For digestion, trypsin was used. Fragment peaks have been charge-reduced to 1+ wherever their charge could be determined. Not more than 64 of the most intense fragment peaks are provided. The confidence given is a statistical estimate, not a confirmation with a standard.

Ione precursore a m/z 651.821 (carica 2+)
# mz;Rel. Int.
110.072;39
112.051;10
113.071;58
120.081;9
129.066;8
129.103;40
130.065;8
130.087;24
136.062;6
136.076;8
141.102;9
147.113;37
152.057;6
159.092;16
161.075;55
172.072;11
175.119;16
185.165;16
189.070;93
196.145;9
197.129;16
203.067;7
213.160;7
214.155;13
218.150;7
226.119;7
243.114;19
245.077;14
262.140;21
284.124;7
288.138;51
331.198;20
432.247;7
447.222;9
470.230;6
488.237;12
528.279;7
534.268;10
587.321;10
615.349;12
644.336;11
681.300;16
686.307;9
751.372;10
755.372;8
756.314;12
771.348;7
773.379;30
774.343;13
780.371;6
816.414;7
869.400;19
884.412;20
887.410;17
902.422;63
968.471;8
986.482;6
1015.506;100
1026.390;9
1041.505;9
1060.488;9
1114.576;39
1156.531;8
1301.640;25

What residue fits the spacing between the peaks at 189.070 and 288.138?
The residue mass of valine (V) is 99.068, which matches the gap of 99.068.

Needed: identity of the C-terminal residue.
That is lysine (K).

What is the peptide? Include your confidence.
1. GMVLEERPEDK	99%

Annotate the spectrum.
129.103 [y1-H2O], 130.087 [y1-NH3], 147.113 [y1], 161.075 [a2], 185.165 [int VL-CO], 189.070 [b2], 213.160 [int VL], 245.077 [int ED], 262.140 [y2], 288.138 [b3], 470.230 [y4-H2O], 488.237 [y4], 528.279 [int LEER], 644.336 [y5], 755.372 [y6-H2O], 773.379 [y6], 884.412 [y7-H2O], 902.422 [y7], 1015.506 [y8], 1041.505 [b9], 1114.576 [y9], 1156.531 [b10]

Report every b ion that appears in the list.
b2, b3, b9 and b10.

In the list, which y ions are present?
y1, y2, y4, y5, y6, y7, y8 and y9.